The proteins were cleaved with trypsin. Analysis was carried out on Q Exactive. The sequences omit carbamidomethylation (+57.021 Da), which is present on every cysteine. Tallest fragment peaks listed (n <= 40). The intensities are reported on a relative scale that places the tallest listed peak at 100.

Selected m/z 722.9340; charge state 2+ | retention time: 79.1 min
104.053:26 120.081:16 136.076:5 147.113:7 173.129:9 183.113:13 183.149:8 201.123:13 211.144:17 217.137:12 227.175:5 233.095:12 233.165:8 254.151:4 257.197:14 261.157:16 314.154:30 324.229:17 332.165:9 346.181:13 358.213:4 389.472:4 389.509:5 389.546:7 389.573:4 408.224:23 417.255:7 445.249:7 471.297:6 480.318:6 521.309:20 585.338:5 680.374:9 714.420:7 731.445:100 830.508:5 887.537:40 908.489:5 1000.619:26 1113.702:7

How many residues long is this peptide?
A total of 13 residues.

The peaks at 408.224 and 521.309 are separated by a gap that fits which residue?
The peaks are 113.085 apart, matching leucine or isoleucine (L/I) with residue mass 113.084.

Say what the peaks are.
y1 +K 147.113 | y2 +N 261.157 | y3 +F 408.224 | y4 +L 521.309 | y6 +PL 731.445 | y7 +V 830.508 | y8 +G 887.537 | y9 +L 1000.619 | y10 +L 1113.702 | b2 +VT 201.123 | b3 +M 332.165 | b4 +L 445.249 | b7 +LGV 714.420 | b2-H2O 183.113 | b3-H2O 314.154 | a2 173.129 | a4 417.255 | internal-PL-CO 183.149 | internal-PL 211.144 | internal-LL 227.175 | internal-TM 233.095 | internal-GVP 254.151 | internal-PLL 324.229 | internal-TML 346.181 | internal-MLL 358.213 | internal-PLLF 471.297 | internal-PLLFN 585.338 | immonium M 104.053 | immonium F 120.081

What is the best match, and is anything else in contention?
1. VTMLLGVPLLFNK	confident, 99%

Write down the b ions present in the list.
b2, b3, b4 and b7.